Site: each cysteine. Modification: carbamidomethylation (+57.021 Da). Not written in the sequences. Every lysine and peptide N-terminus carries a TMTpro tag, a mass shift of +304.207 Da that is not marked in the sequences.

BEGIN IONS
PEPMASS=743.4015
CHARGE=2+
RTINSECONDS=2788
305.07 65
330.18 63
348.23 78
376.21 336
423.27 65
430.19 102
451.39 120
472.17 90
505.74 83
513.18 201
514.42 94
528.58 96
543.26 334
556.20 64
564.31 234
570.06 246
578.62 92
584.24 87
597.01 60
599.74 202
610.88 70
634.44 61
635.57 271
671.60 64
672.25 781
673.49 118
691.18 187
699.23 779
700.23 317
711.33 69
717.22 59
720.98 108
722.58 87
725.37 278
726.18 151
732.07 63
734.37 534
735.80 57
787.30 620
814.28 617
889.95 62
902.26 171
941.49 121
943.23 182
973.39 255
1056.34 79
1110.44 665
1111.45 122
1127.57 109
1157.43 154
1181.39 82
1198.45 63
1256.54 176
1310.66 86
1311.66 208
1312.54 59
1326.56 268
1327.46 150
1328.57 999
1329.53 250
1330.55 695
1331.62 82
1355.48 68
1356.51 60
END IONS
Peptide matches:
#1 AHADDELAALR (confident)
Modifications: only the fixed ones | Elemental formula: C57[13C]7H105N17[15N]2O21 | Calculated mass: 1484.7908 Da | Error: -1.6 ppm | Matched intensity: 55% | Backbone bonds with an ion: 10 of 10 | From protein: Nestin (NES, P48681) | Location: 54-64
Interpreted peaks: 348.23 a1 | 376.21 b1 | 430.19 y4 | 472.17 b6++ | 513.18 b2 | 543.26 y5 | 556.20 a3 | 564.31 b8++ | 584.24 b3 | 599.74 b9++ | 672.25 y6 | 699.23 b4 | 700.23 b4 isotope | 734.37 p-H2O++ | 787.30 y7 | 814.28 b5 | 902.26 y8 | 943.23 b6 | 973.39 y9 | 1056.34 b7 | 1110.44 y10 | 1111.45 y10 isotope | 1127.57 b8 | 1198.45 b9 | 1311.66 b10 | 1312.54 b10 isotope

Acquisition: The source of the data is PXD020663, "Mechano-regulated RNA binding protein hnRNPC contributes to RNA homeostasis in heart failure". Taxon: Homo sapiens. The protease used was trypsin. Mass spectrometer Orbitrap Fusion Lumos, fragmentation CID. Fragment m/z values are accurate only to about 0.5.